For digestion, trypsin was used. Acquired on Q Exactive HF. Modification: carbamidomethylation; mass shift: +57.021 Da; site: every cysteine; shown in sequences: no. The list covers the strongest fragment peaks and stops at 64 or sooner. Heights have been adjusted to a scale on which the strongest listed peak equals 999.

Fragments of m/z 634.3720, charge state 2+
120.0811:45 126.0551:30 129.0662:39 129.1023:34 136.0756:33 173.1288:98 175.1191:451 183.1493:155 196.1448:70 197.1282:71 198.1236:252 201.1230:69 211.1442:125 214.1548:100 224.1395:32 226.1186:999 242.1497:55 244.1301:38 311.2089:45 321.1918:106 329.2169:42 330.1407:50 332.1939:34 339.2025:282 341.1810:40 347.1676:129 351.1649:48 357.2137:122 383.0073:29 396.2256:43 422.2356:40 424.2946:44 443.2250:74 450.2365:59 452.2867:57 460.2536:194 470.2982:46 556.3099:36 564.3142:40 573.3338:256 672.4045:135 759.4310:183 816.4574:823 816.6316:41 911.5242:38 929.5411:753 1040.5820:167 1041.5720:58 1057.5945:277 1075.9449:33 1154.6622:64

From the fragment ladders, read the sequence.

The neutral mass of the precursor (m/z 634.3720, 2+) is 1266.729 Da.

Beginning at water plus a proton (19.018), read the y ions from the C-terminus:
y1 175.1191: +156.1013 = R
y3 347.1676: +172.0485 = possibly D + G (order not shown)
y4 460.2536: +113.0860 = L/I
y5 573.3338: +113.0802 = L/I
y6 672.4045: +99.0707 = V
y7 759.4310: +87.0265 = S
y8 816.4574: +57.0264 = G
y9 929.5411: +113.0837 = L/I
y10 1057.5945: +128.0534 = Q
y11 1154.6622: +97.0677 = P
From the last y ion up to MH+: 113.07 = L/I

The b ions, taken from the N-terminus, build up from a proton (1.007):
b2 211.1442: +210.1369 = possibly L/I + P (order not shown)
b3 339.2025: +128.0583 = Q
b4 452.2867: +113.0842 = L/I

From these steps alone: LPQLGSVLL[172.0485 Da]R. Read L as L or I.

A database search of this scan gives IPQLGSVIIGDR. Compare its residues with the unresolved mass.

172.0485 = GD (calculated 172.048)
Total: 1266.730 Da calculated, 1266.729 Da from the precursor.

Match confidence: very strong
Peak assignments: 175.1191 y1; 183.1493 a2; 198.1236 int. PQ-CO; 211.1442 b2; 214.1548 int. QL-CO; 226.1186 int. PQ; 242.1497 int. QL; 244.1301 int. GSV; 311.2089 a3; 321.1918 b3-H2O; 330.1407 y3-NH3; 339.2025 b3; 347.1676 y3; 357.2137 int. LGSV; 396.2256 int. PQLG; 424.2946 a4; 443.2250 y4-NH3; 452.2867 b4; 460.2536 y4; 556.3099 y5-NH3; 573.3338 y5; 672.4045 y6; 759.4310 y7; 816.4574 y8; 911.5242 y9-H2O; 929.5411 y9; 1040.5820 y10-NH3; 1057.5945 y10; 1154.6622 y11